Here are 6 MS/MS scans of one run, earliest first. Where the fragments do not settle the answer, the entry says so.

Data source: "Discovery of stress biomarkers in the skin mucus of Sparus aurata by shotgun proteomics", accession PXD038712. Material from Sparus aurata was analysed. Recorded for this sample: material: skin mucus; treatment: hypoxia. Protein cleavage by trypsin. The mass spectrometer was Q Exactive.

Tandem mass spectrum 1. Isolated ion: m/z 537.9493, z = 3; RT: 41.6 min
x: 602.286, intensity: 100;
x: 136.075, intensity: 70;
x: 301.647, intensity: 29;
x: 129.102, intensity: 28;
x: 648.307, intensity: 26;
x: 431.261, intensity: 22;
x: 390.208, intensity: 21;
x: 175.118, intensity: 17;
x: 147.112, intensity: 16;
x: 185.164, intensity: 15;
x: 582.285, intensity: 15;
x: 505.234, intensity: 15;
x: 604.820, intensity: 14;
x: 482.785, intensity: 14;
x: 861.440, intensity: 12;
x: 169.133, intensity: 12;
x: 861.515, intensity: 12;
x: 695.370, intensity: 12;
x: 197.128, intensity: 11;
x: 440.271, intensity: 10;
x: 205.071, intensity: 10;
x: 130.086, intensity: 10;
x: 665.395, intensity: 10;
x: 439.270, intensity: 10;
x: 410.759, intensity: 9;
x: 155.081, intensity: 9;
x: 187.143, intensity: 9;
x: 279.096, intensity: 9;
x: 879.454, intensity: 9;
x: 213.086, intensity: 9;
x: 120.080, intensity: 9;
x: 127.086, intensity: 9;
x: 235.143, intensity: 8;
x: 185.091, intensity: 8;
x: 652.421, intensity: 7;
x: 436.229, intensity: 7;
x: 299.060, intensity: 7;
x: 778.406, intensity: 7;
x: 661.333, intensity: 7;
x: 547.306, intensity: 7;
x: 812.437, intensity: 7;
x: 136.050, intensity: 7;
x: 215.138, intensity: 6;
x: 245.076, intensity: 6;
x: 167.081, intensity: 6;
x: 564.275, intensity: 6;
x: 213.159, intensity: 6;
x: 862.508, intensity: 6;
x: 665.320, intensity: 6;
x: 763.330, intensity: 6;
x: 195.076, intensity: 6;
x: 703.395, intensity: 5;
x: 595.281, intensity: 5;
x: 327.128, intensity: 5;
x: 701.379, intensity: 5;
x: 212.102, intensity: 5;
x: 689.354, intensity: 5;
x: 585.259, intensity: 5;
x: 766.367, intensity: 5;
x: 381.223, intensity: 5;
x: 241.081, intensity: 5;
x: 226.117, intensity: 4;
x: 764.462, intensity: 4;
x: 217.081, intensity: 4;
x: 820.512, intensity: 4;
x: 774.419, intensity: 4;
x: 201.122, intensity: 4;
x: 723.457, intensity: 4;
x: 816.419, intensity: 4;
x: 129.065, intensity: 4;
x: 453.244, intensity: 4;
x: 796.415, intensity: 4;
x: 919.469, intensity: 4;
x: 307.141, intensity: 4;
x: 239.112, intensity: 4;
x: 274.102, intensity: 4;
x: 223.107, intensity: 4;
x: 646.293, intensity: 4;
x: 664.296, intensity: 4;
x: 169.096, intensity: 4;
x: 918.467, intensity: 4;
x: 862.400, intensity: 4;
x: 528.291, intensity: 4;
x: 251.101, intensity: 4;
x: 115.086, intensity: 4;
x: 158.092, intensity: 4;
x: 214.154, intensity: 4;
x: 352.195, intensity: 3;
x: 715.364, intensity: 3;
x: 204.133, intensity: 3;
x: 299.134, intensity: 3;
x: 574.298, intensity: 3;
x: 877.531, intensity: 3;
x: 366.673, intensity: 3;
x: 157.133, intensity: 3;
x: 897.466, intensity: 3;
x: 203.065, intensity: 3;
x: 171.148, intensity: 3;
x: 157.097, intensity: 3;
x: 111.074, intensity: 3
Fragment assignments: [(175.12, "y1 +R"), (390.21, "y3 +NT"), (505.23, "y4 +D"), (602.29, "y5 +P"), (301.65, "y5 2+"), (715.36, "y6 +L"), (816.42, "y7 +T"), (215.14, "b2 +LT"), (352.20, "b3 +H"), (453.24, "b4 +T"), (582.29, "b5 +E"), (695.37, "b6 +I"), (796.42, "b7 +T"), (897.47, "b8 +T"), (158.09, "y1-NH3"), (585.26, "y5-NH3"), (197.13, "b2-H2O"), (564.28, "b5-H2O"), (778.41, "b7-H2O"), (879.45, "b8-H2O"), (187.14, "a2"), (327.13, "int PDN")]
ID: LTHTEITTLPDNTR
Certainty: 75%

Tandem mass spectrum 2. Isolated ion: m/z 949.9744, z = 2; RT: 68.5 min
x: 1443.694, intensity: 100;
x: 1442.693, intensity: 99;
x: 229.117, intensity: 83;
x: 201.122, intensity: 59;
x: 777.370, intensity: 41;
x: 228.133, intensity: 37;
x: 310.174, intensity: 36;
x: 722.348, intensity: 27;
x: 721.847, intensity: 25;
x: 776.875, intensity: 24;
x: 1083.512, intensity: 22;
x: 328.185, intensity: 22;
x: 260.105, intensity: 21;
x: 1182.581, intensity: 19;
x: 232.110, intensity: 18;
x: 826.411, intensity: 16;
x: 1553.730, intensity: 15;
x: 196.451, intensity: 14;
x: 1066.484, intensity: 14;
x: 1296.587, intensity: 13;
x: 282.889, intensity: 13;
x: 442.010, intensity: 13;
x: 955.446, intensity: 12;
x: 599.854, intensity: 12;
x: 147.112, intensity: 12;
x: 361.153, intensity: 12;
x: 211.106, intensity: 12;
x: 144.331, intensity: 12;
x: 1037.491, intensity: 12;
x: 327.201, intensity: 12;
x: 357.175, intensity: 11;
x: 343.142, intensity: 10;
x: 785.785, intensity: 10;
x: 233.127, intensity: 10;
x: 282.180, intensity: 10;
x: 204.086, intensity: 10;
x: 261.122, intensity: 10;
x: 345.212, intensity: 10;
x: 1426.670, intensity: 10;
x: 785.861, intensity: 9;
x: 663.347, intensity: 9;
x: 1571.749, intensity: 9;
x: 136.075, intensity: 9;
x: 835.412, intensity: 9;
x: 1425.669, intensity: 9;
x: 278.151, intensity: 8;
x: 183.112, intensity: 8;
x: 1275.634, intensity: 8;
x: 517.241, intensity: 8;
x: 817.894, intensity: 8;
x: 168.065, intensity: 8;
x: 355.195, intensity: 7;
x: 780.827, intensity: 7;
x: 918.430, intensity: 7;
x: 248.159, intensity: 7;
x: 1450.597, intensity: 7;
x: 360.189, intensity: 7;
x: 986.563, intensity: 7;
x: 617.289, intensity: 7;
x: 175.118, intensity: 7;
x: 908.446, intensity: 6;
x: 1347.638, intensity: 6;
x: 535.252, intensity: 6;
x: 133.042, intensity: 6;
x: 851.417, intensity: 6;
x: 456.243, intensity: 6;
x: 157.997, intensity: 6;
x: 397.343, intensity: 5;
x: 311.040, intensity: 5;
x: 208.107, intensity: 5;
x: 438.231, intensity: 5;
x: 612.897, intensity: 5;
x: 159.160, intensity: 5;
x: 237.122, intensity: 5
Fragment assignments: [(147.11, "y1 +K"), (278.15, "y2 +M"), (535.25, "y4 +EQ"), (663.35, "y5 +K"), (826.41, "y6 +Y"), (955.45, "y7 +E"), (1083.51, "y8 +Q"), (1182.58, "y9 +V"), (1442.69, "y11 +PY"), (721.85, "y11 2+"), (835.41, "y13 2+ +VQ"), (229.12, "b2 +EV"), (328.19, "b3 +V"), (456.24, "b4 +Q"), (261.12, "y2-NH3"), (517.24, "y4-H2O"), (1066.48, "y8-NH3"), (1425.67, "y11-NH3"), (1553.73, "y12-NH3"), (776.88, "y12-H2O 2+"), (777.37, "y12-NH3 2+"), (211.11, "b2-H2O"), (310.17, "b3-H2O"), (438.23, "b4-H2O"), (201.12, "a2"), (228.13, "int VQ"), (232.11, "int QM-CO"), (260.11, "int QM"), (327.20, "int VVQ"), (357.18, "int VQE"), (360.19, "int PYV"), (617.29, "int PYVQE"), (136.08, "imm Y"), (722.35, "y11 2+ M+1"), (1426.67, "y11-NH3 M+1"), (1443.69, "y11 M+1")]
ID: EVVQPYVQEYKEQMK as its M+1 isotope
Certainty: 99%
Formula: C85H132N20O27S | Monoisotopic mass: 1896.9292 Da | Intensity explained: 72% | Bond coverage: 11 of 14 | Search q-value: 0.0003

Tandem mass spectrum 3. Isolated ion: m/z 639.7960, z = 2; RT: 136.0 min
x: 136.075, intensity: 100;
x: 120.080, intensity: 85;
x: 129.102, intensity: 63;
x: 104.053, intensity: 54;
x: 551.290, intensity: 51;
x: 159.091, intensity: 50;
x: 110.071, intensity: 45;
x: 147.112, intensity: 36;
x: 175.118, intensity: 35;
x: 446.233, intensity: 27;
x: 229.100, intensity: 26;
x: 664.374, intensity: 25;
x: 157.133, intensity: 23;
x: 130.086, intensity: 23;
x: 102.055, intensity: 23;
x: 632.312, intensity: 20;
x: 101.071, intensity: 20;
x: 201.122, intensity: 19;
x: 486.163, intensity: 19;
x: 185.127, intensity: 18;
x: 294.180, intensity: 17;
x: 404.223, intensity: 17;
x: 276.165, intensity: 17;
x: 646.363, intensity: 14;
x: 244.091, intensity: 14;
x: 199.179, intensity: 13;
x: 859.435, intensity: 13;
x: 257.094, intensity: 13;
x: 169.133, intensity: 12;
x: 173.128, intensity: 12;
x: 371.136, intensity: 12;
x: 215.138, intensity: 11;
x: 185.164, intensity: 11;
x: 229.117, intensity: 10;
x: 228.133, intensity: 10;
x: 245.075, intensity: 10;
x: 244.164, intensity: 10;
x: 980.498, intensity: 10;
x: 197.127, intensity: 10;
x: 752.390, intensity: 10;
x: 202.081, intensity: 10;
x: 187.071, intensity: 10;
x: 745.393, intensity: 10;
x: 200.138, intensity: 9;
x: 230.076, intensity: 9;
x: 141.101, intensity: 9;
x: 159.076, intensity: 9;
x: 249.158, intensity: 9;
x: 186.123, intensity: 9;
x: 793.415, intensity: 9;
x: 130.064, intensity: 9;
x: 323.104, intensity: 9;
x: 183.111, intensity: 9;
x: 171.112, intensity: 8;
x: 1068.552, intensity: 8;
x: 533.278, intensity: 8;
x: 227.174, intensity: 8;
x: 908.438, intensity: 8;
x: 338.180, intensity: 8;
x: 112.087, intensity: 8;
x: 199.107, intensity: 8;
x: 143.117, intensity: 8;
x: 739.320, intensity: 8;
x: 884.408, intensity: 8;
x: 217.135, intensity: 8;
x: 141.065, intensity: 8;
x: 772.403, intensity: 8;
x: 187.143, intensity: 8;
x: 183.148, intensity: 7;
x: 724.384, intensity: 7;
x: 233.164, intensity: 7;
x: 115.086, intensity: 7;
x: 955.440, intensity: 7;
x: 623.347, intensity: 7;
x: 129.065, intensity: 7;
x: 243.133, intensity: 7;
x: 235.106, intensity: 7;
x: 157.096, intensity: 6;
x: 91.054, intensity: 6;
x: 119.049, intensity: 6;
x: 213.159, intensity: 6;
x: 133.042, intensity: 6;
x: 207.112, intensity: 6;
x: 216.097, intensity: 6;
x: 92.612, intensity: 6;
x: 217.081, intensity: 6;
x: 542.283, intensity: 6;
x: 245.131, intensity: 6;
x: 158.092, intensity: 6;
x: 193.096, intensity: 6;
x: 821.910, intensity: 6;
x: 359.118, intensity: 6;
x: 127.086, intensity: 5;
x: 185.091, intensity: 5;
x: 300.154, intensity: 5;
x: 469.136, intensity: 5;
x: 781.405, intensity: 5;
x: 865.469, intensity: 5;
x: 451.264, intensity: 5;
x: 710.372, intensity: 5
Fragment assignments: [(175.12, "y1 +R"), (276.17, "y2 +T"), (404.22, "y3 +Q"), (551.29, "y4 +F"), (664.37, "y5 +I"), (793.42, "y6 +E"), (908.44, "y7 +D"), (257.09, "b2 +C[Pyro-carbamidomethyl]L"), (371.14, "b3 +N"), (486.16, "b4 +D"), (158.09, "y1-NH3"), (533.28, "y4-H2O"), (646.36, "y5-H2O"), (469.14, "b4-NH3"), (229.10, "a2"), (359.12, "int NDE"), (101.07, "imm Q"), (102.06, "imm E"), (112.09, "imm R-NH3"), (120.08, "imm F")]
ID: C[Pyro-carbamidomethyl]LNDEIFQTR
Certainty: 75%

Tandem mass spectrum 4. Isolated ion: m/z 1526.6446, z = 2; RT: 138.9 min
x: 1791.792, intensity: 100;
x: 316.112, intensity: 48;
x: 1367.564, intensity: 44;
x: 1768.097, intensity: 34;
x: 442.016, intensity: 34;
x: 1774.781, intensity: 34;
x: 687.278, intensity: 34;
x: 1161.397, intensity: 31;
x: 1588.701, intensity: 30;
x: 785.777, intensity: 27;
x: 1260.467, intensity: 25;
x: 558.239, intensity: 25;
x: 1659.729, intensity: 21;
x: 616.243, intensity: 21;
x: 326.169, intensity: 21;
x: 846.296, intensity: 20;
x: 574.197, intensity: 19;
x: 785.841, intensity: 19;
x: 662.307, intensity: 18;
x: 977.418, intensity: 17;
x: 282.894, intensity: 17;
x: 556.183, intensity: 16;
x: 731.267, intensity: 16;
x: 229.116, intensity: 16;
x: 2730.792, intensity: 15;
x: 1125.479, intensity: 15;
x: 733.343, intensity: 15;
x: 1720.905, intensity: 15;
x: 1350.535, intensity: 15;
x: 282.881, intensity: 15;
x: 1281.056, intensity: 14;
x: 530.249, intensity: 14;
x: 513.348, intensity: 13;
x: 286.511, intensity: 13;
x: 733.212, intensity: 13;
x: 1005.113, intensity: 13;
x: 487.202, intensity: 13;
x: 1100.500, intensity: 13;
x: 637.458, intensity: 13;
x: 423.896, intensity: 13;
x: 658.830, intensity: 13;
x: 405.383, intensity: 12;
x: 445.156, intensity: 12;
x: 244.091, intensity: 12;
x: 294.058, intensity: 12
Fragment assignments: [(662.31, "y6"), (733.34, "y7 +A"), (977.42, "y9 +DE"), (1367.56, "y12 +ENF"), (1791.79, "y16"), (316.11, "b3 +AED"), (558.24, "b5 +IE"), (687.28, "b6 +E"), (1161.40, "b10"), (1260.47, "b11 +V"), (1350.54, "y12-NH3"), (1774.78, "y16-NH3"), (229.12, "int DI"), (244.09, "int EN"), (326.17, "int PDL"), (445.16, "int DDDV"), (487.20, "int EDIE")]
ID: AEDIEEEDDDVPDLVENFDEASKNEAN as its M+1 isotope
Certainty: 90%
Formula: C125H187N31O58 | Monoisotopic mass: 3050.2636 Da | Intensity explained: 49% | Bond coverage: 9 of 26 | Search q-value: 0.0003 | Source protein: Transcription factor BTF3 (btf3l4, A0A671V1W6)

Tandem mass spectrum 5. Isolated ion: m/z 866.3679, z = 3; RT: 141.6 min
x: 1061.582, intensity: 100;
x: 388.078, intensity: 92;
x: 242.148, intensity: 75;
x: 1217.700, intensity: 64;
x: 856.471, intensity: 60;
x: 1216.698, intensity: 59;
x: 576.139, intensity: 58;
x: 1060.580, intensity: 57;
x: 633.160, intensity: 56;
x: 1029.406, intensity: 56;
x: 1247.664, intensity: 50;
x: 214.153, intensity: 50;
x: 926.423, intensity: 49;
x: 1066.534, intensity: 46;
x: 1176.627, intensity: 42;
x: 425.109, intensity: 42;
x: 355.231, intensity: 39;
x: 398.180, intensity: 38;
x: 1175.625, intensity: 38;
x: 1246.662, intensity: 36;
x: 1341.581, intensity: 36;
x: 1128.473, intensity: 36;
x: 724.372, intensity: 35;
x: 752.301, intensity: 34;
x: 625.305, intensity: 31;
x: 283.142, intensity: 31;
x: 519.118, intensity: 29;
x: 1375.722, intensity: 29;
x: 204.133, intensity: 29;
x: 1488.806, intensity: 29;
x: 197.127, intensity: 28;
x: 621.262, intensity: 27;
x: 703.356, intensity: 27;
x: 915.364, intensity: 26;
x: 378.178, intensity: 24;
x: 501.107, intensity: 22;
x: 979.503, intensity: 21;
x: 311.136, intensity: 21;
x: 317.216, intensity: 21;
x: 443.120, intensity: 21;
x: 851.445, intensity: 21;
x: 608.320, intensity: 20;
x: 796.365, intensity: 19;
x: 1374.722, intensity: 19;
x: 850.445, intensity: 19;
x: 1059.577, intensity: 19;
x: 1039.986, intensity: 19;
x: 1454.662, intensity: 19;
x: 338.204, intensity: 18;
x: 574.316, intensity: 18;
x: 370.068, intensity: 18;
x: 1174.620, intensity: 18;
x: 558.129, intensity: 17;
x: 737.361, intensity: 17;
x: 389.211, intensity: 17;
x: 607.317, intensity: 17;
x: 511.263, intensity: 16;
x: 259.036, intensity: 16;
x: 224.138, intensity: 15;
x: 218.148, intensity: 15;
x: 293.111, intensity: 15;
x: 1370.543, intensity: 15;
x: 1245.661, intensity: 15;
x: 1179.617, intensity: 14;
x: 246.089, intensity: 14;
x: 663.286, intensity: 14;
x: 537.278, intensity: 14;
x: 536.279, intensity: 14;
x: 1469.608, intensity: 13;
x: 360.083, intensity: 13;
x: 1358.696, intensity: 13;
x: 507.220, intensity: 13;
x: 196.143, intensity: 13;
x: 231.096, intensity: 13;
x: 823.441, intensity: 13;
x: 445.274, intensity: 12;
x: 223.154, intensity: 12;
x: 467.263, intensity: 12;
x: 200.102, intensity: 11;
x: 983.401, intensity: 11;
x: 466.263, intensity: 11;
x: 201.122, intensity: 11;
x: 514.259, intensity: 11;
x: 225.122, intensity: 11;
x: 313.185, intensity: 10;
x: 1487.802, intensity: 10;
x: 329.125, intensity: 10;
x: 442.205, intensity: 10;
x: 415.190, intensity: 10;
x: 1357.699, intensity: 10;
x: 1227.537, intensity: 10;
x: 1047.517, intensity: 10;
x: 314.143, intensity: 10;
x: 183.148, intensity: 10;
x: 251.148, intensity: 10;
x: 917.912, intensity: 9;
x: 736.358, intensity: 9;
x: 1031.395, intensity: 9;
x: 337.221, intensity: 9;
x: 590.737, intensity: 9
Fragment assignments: [(218.15, "y2 +AK"), (378.18, "y3 +C[Carbamidomethyl]"), (507.22, "y4 +E"), (621.26, "y5 +N"), (311.14, "y5 2+"), (752.30, "y6 +M"), (915.36, "y7 +Y"), (1029.41, "y8 +N"), (1128.47, "y9 +V"), (1227.54, "y10 +V"), (1341.58, "y11 +N"), (1454.66, "y12 +I"), (796.37, "y13 2+ +H"), (926.42, "y15 2+ +PY"), (1039.99, "y18 2+ +GGI"), (259.04, "b2 +C[Pyro-carbamidomethyl]D"), (388.08, "b3 +E"), (519.12, "b4 +M"), (576.14, "b5 +G"), (633.16, "b6 +G"), (1370.54, "b12"), (1469.61, "b13 +V"), (201.12, "y2-NH3"), (917.91, "y15-NH3 2+"), (370.07, "b3-H2O"), (501.11, "b4-H2O"), (558.13, "b5-H2O"), (360.08, "a3"), (246.09, "int MGG"), (313.19, "int NVV"), (398.18, "int PYH"), (511.26, "int IPYH"), (625.31, "int PYHIN"), (724.37, "int PYHINV")]
ID: C[Pyro-carbamidomethyl]DEMGGIPYHINVVNYMNEC[Carbamidomethyl]AK
Certainty: 75%

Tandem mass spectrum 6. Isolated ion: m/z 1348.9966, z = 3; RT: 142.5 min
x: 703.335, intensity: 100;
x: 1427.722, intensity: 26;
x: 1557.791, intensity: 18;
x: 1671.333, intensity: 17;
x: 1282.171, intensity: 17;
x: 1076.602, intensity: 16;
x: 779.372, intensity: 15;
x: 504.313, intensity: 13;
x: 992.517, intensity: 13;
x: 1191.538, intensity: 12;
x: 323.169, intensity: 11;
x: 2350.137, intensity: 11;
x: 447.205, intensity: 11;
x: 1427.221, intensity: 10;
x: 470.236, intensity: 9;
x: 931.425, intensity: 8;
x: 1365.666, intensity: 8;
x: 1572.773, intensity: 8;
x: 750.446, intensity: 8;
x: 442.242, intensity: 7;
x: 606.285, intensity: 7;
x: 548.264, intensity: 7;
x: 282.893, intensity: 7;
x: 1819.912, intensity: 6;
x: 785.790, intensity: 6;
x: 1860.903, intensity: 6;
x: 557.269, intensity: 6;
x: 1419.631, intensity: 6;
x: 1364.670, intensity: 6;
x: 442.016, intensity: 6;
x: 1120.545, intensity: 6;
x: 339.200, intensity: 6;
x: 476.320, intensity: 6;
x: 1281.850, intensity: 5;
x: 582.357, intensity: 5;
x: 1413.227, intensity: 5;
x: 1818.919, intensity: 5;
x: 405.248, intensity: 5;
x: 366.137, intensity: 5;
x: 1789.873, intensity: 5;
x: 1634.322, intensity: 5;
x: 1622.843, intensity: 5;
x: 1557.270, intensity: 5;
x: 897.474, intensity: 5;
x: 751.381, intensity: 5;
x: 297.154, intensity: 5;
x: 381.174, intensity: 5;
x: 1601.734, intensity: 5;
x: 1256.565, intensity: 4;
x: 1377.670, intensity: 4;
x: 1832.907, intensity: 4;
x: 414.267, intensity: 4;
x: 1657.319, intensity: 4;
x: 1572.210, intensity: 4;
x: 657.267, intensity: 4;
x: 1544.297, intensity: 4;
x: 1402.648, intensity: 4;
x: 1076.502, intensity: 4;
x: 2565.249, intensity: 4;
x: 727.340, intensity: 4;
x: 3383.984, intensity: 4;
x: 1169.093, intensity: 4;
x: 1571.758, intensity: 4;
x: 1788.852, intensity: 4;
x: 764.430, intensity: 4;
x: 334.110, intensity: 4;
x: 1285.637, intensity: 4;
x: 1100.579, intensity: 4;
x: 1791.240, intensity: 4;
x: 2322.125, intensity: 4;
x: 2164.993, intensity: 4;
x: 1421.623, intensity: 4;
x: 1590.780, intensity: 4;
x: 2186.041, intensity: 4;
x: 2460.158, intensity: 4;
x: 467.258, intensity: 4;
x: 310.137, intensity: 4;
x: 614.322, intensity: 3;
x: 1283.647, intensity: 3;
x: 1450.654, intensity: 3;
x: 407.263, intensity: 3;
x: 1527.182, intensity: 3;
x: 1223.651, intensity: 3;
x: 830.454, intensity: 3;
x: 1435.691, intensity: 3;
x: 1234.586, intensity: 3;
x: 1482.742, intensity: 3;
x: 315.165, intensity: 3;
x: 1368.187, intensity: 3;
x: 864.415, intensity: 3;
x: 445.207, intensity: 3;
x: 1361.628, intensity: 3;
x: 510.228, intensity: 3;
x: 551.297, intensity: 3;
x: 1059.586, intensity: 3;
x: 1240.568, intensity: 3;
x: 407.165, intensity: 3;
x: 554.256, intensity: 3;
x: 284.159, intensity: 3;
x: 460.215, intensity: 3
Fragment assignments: [(381.17, "y3 +FSQ"), (606.29, "y5 +PQ"), (703.34, "y6 +P"), (931.43, "y8 +PM"), (1191.54, "y10 +PY"), (779.37, "b9"), (1120.55, "b12 +PPF"), (1364.67, "b14 +PF"), (1590.78, "b16 +PQ[Deamidated]"), (1789.87, "b18 +AQ"), (1860.90, "b19 +A"), (1427.72, "b28 2+"), (1557.79, "b30 2+ +PY"), (1832.91, "b35 2+"), (1076.50, "y9-H2O"), (1482.74, "y13-H2O"), (1283.65, "y23-H2O 2+"), (1572.77, "b16-H2O"), (751.38, "a9"), (297.15, "int QAP"), (323.17, "int PPQ"), (405.25, "int PPPL"), (407.26, "int PPLV"), (445.21, "int FPQ[Deamidated]A"), (460.22, "int PQFS"), (470.24, "int PPQF"), (504.31, "int PPPLV"), (557.27, "int PPQFS"), (1365.67, "b14 M+1")]
ID: VGAQTGAGHPPFPFPQ[Deamidated]AQAPQQHPPPLVPYPMPPQFSQ
Certainty: 50%
Other contenders: VGAQTGAGHPPFPFPQAQ[Deamidated]APQQHPPPLVPYPMPPQFSQ (30%); VGAQTGAGHPPFPFPQAQAPQQHPPPLVPYPMPPQFSQ as its M+1 isotope (5%)
Source protein: RNA helicase (DDX5, A0A671TY49)